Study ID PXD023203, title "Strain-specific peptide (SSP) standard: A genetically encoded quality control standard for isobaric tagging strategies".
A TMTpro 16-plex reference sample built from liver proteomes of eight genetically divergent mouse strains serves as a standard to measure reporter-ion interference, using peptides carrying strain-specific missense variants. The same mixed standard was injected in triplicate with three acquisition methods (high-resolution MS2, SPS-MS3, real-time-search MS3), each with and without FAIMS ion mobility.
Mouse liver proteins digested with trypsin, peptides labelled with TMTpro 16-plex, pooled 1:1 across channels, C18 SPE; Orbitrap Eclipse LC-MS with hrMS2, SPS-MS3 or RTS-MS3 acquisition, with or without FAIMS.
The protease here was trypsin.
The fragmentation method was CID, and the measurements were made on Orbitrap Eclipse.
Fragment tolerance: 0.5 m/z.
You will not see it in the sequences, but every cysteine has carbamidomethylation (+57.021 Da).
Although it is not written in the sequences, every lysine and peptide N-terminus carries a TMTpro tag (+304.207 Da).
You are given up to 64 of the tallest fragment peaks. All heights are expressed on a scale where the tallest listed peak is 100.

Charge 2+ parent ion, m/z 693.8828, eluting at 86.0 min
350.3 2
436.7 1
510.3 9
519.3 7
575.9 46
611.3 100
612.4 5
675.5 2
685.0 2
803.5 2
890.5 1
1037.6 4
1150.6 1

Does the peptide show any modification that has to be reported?
Modifications to report: none.

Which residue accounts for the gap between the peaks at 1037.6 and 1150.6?
Delta = 113.0; match: leucine or isoleucine (L/I) (residue mass 113.1).

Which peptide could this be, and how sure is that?
AEAVQSFLAF [99%]

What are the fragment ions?
1037.6 is b(7), 685.0 is parent-18(2+), 675.5 is b(4), 803.5 is b(5), 350.3 is y(3), 1150.6 is b(8), 890.5 is b(6)

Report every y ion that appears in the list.
y3.

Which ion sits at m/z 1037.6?
m/z 1037.6 = b(7); the first 7 residues (AEAVQSF), charge 1+.